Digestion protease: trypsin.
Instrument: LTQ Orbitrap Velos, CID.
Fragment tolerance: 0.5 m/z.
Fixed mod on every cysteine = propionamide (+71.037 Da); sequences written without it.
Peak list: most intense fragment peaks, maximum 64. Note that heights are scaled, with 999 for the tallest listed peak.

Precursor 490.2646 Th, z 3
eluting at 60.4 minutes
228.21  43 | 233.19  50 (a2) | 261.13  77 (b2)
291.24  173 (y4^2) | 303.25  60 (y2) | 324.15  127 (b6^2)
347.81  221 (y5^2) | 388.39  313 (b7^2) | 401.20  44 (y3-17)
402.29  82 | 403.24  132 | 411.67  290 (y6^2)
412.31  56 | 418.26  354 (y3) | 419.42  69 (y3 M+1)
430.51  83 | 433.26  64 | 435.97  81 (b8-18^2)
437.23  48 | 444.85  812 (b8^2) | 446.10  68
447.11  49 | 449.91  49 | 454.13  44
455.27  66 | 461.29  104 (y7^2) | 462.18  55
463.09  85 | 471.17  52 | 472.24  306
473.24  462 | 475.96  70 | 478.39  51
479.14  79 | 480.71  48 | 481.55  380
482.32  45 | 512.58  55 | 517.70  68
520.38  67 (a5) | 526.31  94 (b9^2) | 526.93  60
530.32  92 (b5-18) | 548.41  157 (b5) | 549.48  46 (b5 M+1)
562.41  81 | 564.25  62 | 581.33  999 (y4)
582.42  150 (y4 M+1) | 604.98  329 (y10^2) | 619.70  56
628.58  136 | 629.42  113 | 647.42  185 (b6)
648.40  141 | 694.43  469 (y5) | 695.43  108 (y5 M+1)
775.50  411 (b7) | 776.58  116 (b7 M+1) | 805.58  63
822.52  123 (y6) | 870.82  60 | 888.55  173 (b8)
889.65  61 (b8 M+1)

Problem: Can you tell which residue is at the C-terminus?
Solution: R, that is, arginine.

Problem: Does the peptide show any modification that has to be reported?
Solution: Nope.

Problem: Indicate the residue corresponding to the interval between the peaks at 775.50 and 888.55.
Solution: Gap: 113.05 | Match: leucine or isoleucine (L/I) | Residue mass: 113.08

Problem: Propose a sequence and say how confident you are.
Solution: IFSSIVQLYDQR (confidence 99%)

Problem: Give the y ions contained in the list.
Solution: y2, y3, y4, y5, y6, y7 and y10.

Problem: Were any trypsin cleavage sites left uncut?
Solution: Zero.

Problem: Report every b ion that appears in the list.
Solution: b2, b5, b6, b7, b8 and b9.

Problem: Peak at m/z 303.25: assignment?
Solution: The m/z 303.25 peak is y2, meaning the last 2 residues (QR), charge 1+.